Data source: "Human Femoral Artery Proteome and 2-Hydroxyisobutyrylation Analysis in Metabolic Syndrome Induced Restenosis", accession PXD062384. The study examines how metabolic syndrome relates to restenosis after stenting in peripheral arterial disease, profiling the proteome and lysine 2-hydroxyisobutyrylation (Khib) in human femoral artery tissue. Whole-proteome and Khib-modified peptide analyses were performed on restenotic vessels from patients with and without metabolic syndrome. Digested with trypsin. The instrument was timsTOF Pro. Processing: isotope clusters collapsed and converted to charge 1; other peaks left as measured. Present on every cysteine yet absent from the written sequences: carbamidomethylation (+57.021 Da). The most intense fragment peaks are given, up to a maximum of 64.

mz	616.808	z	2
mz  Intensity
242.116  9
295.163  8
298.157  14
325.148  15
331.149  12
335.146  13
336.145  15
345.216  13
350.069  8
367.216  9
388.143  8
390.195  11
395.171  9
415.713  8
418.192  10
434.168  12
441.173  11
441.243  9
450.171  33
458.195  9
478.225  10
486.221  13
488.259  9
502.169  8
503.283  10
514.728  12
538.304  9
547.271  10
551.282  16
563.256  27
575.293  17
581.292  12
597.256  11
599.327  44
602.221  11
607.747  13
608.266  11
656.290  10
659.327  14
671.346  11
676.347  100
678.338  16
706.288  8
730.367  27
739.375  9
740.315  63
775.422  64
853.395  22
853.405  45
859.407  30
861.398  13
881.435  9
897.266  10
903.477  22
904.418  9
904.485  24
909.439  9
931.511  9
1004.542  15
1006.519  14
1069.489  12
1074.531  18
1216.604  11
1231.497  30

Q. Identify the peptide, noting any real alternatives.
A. {"NNTQVLIN[Deamidated]CR": "99%"}

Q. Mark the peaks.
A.
m/z 335.15: y2
m/z 441.17: b4-NH3
m/z 450.17: y3
m/z 458.20: b4
m/z 563.26: y4
m/z 659.33: y5-NH3
m/z 676.35: y5
m/z 775.42: y6
m/z 881.44: b8-NH3
m/z 903.48: y7
m/z 904.49: y7 isotope

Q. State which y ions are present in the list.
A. y2, y3, y4, y5, y6 and y7.

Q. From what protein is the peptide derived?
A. Small nuclear ribonucleoprotein Sm D2 (SNRPD2, P62316), residues 38 to 47.

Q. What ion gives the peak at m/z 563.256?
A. m/z 563.256 = y4; the last 4 residues (INCR), charge 1+.

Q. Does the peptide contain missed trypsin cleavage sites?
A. Count: 0.